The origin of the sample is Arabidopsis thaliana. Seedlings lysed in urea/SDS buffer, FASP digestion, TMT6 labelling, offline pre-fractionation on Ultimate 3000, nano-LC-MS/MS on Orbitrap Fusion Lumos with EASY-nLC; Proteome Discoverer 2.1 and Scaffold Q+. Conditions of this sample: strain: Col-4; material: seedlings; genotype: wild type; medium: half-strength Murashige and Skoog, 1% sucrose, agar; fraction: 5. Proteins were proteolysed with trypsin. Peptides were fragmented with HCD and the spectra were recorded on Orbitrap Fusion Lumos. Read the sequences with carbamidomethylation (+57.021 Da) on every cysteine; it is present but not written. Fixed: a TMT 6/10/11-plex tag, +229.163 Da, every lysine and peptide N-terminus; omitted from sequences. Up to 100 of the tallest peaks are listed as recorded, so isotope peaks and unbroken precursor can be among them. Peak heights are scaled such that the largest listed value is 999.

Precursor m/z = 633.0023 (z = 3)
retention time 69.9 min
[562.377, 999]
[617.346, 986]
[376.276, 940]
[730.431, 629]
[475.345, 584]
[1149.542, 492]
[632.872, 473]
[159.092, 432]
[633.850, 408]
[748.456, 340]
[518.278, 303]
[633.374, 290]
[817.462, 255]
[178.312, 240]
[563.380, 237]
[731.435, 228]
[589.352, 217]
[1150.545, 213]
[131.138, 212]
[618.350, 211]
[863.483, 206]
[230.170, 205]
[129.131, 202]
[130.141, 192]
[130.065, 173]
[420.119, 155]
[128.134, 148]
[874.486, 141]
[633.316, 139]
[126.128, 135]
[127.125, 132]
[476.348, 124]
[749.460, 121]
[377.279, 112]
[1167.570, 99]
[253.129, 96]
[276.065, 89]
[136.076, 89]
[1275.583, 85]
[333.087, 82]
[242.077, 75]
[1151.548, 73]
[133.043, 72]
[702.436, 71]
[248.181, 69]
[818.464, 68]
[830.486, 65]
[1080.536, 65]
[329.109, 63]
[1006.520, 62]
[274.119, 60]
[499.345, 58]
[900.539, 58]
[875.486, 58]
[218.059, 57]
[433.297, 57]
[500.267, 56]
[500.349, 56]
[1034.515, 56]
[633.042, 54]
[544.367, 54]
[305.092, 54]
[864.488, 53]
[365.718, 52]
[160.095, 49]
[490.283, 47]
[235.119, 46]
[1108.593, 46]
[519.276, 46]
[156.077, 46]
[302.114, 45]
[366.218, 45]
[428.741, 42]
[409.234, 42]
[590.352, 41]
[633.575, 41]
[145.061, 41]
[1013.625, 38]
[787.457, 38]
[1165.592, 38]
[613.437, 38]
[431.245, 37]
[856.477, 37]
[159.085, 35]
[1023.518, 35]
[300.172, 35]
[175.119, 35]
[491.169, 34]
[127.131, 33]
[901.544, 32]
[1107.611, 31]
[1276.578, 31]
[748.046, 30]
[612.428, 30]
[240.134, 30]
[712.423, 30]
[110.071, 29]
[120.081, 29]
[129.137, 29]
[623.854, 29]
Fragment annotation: 126.128 (tag reporter); 127.125 (tag reporter); 127.131 (tag reporter); 128.134 (tag reporter); 129.131 (tag reporter); 129.137 (tag reporter); 130.141 (tag reporter); 131.138 (tag reporter); 133.043 (immonium C(cam)); 145.061 (GS internal); 159.092 (immonium W); 160.095 (immonium W isotope); 218.059 (GC internal); 230.170 (cleaved tag); 274.119 (WS internal); 276.065 (CD internal); 302.114 (DW internal); 305.092 (SGC internal); 333.087 (GCD internal); 376.276 (y1); 377.279 (y1 isotope); 420.119 (SGCD internal); 431.245 (b3); 475.345 (y2); 476.348 (y2 isotope); 490.283 (a4); 500.267 (b4-H2O); 518.278 (b4); 519.276 (b4 isotope); 544.367 (y3-H2O); 562.377 (y3); 563.380 (y3 isotope); 589.352 (a5); 590.352 (a5 isotope); 617.346 (b5); 618.350 (b5 isotope); 702.436 (a6); 712.423 (b6-H2O); 730.431 (b6); 731.435 (b6 isotope); 748.456 (y4); 749.460 (y4 isotope); 817.462 (b7); 818.464 (b7 isotope); 856.477 (b8-H2O); 863.483 (y5); 864.488 (y5 isotope); 874.486 (b8); 875.486 (b8 isotope); 1006.520 (a9); 1023.518 (y6); 1034.515 (b9); 1080.536 (y7); 1149.542 (b10); 1150.545 (b10 isotope); 1151.548 (b10 2nd isotope); 1167.570 (y8)
Top hit: GGSSVISGCDWSVK
Reliability: near certain
Theoretical neutral mass: 1895.9817 Da
Precursor mass error: +1.8 ppm
Explained intensity: 76%
Bond coverage: 11 of 13
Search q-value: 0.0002
Order not fixed by the main ion series: G1-S3